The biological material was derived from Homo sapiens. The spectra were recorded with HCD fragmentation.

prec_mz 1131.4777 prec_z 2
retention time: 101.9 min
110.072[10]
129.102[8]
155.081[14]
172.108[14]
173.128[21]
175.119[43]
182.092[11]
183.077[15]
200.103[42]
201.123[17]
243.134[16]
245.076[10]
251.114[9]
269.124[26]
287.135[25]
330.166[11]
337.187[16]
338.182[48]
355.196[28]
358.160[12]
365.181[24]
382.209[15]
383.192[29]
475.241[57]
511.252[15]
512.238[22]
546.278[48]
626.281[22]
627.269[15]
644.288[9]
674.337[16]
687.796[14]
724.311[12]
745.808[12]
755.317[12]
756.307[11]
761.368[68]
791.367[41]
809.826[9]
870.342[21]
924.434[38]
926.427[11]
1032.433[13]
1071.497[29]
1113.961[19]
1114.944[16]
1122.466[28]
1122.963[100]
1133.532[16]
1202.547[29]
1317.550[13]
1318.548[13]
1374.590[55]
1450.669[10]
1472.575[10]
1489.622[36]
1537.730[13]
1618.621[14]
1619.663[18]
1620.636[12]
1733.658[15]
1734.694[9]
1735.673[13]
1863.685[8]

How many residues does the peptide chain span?
Residues: 19.

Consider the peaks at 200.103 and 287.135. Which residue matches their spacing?
Delta = 87.032; match: serine (S) (residue mass 87.032).

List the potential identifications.
  QASLEDEN(deam)GDMFYSQAHYR, probability 99%

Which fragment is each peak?
175.119: y1
338.182: y2
475.241: y3
546.278: y4
674.337: y5
761.368: y6
924.434: y7
1071.497: y8
1202.547: y9
1374.590: y11
687.796: y11 2+
1489.622: y12
809.826: y13 2+
200.103: b2
287.135: b3
644.288: b6
182.092: b2-H2O
183.077: b2-NH3
269.124: b3-H2O
382.209: b4-H2O
383.192: b4-NH3
511.252: b5-H2O
512.238: b5-NH3
626.281: b6-H2O
755.317: b7-H2O
756.307: b7-NH3
870.342: b8-H2O
172.108: a2
1122.466: precursor-H2O 2+
1122.963: precursor-NH3 2+
173.128: int SL-CO
201.123: int SL
243.134: int LE
245.076: int ED
330.166: int SLE
358.160: int LED
110.072: imm(H)

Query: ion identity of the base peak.
The peak at m/z 1122.963 is precursor-NH3 2+: the whole peptide after loss of ammonia.

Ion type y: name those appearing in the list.
y1, y2, y3, y4, y5, y6, y7, y8, y9, y11, y12 and y13.

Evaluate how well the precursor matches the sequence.
A theoretical m/z of 1131.4738 puts the error at +3.4 ppm.

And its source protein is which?
Bile acid-CoA:amino acid N-acyltransferase (BAAT, Q14032), residues 33 to 51.